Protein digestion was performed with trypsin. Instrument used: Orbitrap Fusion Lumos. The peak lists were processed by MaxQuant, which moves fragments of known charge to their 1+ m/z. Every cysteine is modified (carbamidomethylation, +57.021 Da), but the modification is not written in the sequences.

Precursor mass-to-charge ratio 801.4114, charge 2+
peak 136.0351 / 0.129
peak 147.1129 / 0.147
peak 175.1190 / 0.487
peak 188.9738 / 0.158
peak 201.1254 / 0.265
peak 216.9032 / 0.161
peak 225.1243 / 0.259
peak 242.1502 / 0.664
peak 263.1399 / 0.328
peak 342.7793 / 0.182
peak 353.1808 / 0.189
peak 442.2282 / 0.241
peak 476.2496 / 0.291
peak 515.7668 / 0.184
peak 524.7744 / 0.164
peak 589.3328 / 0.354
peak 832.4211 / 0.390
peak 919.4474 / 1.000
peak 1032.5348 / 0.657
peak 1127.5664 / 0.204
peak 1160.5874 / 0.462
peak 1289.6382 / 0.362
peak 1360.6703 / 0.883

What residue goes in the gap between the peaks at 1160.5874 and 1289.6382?
That is a gap of 129.0508, so it matches glutamate (E) (residue mass 129.0426).

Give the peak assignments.
175.1190 -> y1; 201.1254 -> int LS; 225.1243 -> b2-NH3; 242.1502 -> b2; 442.2282 -> b4; 476.2496 -> y4; 589.3328 -> y5; 832.4211 -> y7; 919.4474 -> y8; 1032.5348 -> y9; 1160.5874 -> y10; 1289.6382 -> y11; 1360.6703 -> y12

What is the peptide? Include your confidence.
LQAEQLSNELATER (0.99)

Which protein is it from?
Myosin-11 (Myh11, O08638, Mus musculus), residues 1764 to 1777.

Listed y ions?
y1, y4, y5, y7, y8, y9, y10, y11 and y12.